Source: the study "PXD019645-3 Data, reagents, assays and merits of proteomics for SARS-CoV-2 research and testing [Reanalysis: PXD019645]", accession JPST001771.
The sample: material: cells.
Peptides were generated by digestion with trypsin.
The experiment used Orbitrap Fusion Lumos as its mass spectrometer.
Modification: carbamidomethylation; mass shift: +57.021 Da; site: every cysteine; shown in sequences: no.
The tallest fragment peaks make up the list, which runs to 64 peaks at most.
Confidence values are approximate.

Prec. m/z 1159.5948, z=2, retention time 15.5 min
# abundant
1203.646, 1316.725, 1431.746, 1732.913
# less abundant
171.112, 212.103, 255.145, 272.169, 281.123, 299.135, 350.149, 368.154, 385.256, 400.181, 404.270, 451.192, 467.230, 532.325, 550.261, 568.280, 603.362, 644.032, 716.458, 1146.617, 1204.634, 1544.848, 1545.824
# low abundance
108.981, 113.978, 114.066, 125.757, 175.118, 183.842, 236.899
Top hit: TPGGSSVGMLDLGGGSTQIAFLPR
Match probability: 0.99
Runners-up: none close
Explained intensity: 73%; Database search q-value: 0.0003; Precursor neutral mass: 2317.175 Da
Identified fragments:
171.112 → a2
175.118 → y1
212.103 → internal PGG
255.145 → y2-NH3
272.169 → y2
299.135 → internal PGGS
385.256 → y3
400.181 → b5
532.325 → y4
568.280 → b7-H2O
603.362 → y5
716.458 → y6
1146.617 → y11
1203.646 → y12
1316.725 → y13
1431.746 → y14
1544.848 → y15
1732.913 → y17